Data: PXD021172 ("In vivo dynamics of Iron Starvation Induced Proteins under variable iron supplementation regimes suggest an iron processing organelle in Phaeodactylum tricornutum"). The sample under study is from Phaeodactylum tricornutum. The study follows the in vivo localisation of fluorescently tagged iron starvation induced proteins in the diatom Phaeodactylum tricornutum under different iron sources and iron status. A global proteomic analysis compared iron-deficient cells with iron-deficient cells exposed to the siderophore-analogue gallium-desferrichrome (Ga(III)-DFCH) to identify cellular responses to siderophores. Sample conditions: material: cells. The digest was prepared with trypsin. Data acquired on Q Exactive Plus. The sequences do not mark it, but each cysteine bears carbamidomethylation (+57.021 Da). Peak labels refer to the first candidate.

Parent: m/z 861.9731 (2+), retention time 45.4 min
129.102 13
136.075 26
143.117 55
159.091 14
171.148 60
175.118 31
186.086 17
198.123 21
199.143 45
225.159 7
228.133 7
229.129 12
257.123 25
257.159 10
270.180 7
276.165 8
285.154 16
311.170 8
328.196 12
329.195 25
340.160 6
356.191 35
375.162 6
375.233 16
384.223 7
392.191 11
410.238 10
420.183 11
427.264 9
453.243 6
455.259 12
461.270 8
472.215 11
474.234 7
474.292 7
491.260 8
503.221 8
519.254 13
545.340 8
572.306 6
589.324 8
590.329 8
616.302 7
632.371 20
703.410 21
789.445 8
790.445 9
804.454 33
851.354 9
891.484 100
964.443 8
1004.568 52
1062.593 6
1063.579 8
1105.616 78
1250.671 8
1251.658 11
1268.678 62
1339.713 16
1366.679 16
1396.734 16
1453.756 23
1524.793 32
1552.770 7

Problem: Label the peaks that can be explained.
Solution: y1 +R (175.118), y3 +TV (375.233), y5 +AV (545.340), y6 +S (632.371), y7 +A (703.410), y8 +T (804.454), y9 +S (891.484), y10 +L (1004.568), y11 +T (1105.616), y12 +Y (1268.678), y13 +A (1339.713), y14 +G (1396.734), y15 +G (1453.756), y16 +A (1524.793), b2 +VV (199.143), b3 +A (270.180), b5 +GG (384.223), b6 +A (455.259), y2-NH3 (257.159), y12-H2O (1250.671), y12-NH3 (1251.658), a2 (171.148), a6 (427.264), internal AGG (186.086), internal VAG (228.133), internal AGGA (257.123), internal VAGG (285.154), Y immonium (136.075)

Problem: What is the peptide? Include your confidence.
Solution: VVAGGAYTLSTASAVTVR
Reliability: 99%
Next best: n/a